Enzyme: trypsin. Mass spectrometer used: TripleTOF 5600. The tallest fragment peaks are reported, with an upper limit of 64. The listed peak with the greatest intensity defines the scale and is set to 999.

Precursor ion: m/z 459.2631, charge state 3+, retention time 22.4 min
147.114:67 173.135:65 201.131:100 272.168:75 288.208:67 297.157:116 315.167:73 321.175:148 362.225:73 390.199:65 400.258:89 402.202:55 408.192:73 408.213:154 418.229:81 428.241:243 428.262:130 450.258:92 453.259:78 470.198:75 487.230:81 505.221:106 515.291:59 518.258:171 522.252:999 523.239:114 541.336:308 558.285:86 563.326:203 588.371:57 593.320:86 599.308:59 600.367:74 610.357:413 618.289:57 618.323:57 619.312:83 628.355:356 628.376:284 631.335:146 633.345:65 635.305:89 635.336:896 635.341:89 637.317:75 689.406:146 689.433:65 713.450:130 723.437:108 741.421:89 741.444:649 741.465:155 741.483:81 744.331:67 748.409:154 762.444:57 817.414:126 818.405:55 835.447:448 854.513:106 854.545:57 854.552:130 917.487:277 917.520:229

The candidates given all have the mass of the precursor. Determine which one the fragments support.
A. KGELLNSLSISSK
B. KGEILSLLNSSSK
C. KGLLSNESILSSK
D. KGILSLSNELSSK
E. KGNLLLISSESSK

KGEILSLLNSSSK, option B. In terms of matched b and y ions, the counts are 6 for A, 13 for B, 2 for C, 2 for D and 2 for E.

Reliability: 0.99
Peak assignments: y1 +K = 147.114, y3 +SS = 321.175, y4 +S = 408.213, y5 +N = 522.252, y6 +L = 635.336, y7 +L = 748.409, y8 +S = 835.447, y8++ = 418.229, b3 +KGE = 315.167, b5 +IL = 541.336, b6 +S = 628.376, b7 +L = 741.444, b8 +L = 854.545, y4-H2O = 390.199, y5-NH3 = 505.221, b3-H2O = 297.157, b6-H2O = 610.357, b7-H2O = 723.437, b7-H2O++ = 362.225, p-H2O+++ = 453.259, internal LNSS = 402.202